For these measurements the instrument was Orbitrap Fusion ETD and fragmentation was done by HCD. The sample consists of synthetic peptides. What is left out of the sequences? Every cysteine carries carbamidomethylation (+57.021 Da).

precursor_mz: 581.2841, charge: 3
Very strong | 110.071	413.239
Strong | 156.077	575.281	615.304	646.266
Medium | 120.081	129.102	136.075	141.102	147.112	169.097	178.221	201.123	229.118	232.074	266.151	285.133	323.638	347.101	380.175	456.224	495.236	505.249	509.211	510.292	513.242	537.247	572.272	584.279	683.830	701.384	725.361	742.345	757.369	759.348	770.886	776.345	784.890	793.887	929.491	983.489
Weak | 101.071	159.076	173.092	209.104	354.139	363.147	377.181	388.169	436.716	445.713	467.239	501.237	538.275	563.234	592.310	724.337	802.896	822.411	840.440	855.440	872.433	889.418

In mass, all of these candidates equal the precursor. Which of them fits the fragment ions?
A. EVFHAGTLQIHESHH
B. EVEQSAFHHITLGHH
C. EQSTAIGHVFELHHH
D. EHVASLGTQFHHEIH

A. Matching the b and y ions to the spectrum gives 17 for A, 5 for B, 3 for C and 2 for D.

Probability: 99%
Marked peaks: {"Imm-Q": 101.071, "Imm-H": 110.071, "Imm-F": 120.081, "y1": 156.077, "internal GT": 159.076, "a2": 201.123, "internal HA": 209.104, "b2": 229.118, "internal FH": 285.133, "y5(2+)": 323.638, "internal HES": 354.139, "y3": 380.175, "y12(3+)": 456.224, "b4-H2O": 495.236, "y13(3+)": 505.249, "y4": 509.211, "b4": 513.242, "y14(3+)": 538.275, "precursor-H2O(3+)": 575.281, "b5": 584.279, "y11(2+)": 615.304, "y5": 646.266, "y12(2+)": 683.830, "b7-H2O": 724.337, "b13(2+)": 725.361, "b7": 742.345, "y13(2+)": 757.369, "y6": 759.348, "b14-H2O(2+)": 784.890, "b14(2+)": 793.887, "b8": 855.440, "b9": 983.489}